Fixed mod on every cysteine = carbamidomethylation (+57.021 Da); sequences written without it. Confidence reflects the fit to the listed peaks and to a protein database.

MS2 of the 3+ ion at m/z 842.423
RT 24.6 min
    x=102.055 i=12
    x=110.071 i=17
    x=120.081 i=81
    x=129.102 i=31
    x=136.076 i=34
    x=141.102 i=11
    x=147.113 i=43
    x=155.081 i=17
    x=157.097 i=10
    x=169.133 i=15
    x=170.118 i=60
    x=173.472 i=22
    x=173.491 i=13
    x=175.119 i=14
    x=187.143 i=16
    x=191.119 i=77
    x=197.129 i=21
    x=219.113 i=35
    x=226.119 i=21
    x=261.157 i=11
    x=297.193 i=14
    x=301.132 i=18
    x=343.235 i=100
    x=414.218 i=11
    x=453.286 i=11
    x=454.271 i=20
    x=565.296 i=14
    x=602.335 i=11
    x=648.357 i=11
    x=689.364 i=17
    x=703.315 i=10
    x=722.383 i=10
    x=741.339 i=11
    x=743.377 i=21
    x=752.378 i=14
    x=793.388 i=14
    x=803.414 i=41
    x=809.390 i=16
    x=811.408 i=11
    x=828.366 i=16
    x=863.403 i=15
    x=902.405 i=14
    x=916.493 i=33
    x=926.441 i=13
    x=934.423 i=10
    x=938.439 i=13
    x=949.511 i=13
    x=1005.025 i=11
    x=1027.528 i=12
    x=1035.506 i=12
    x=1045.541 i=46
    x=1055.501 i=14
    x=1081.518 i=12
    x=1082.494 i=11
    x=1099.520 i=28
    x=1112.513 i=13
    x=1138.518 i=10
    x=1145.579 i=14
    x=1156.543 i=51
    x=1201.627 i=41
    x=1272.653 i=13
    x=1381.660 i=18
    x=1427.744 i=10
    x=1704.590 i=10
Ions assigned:
147.113: y1
343.235: y3
602.335: y5
689.364: y6
803.414: y7
916.493: y8
1045.541: y9
1201.627: y11
219.113: b2
741.339: b7
828.366: b8
1099.520: b10
1156.543: b11
1381.660: b14
129.102: y1-18
453.286: y4-18
454.271: y4-17
1027.528: y9-18
1081.518: b10-18
1082.494: b10-17
191.119: a2
155.081: int. GP
157.097: int. GV
169.133: int. PV-28
197.129: int. PV
226.119: int. QP
102.055: imm(E)
110.071: imm(H)
120.081: imm(F)
Rank 1: AFEGQAHSGK(+86.04)GPAGVELNSMQPVK (confidence 90%)
Mods: hydroxyisobutyrylation on K10; Monoisotopic mass: 2524.2380 Da; Share of listed intensity explained: 62%; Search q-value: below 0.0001; Source protein: Solute carrier family 2, facilitated glucose transporter member 3 (Slc2a3, P32037); Taxon: Mus musculus; Observed mass: 2524.247 Da

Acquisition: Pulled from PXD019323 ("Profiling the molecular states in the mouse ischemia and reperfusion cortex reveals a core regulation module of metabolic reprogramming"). organism=Mus musculus. Protease used: trypsin. Fragment spectra were generated by HCD and measured on Q Exactive Plus.